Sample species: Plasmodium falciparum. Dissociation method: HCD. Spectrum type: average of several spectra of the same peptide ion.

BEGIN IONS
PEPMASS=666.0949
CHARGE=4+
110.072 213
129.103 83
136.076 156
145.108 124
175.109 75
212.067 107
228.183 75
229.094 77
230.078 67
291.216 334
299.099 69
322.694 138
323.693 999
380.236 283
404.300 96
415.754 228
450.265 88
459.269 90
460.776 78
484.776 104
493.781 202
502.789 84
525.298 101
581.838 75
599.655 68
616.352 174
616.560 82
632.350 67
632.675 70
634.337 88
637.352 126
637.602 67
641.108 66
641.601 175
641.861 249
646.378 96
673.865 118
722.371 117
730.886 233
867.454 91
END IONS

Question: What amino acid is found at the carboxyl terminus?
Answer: It is lysine (K).

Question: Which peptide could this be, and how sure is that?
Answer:
#1 [+144.1021]-K[+144.1021]NDLASSVNDS[+79.9663]IENENK[+144.1021]K[+144.1021] (confidence 95%)

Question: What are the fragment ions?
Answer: y1+ +K[+144.1021] = 291.22; y5++ = 460.78; y6++ +E = 525.30; y7++ +I = 581.84; b3+ +[+144.1021]-K[+144.1021]ND = 646.38; b3++ = 323.69; b4++ +L = 380.24; b5++ +A = 415.75; b6++ +S = 459.27; b7++ +S = 502.79; y8-H3PO4++ = 616.35; y9-H3PO4++ = 673.87; y10-H3PO4++ = 730.89; y13-H3PO4++ = 867.45; b6-H2O++ = 450.27; b7-H2O++ = 493.78; parent-H3PO4++++ = 641.60; ND internal = 230.08; intact tag = 145.11; parent-H3PO4++++ iso1 = 641.86

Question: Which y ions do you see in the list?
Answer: y1, y5, y6 and y7.

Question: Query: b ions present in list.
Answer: b3, b4, b5, b6 and b7.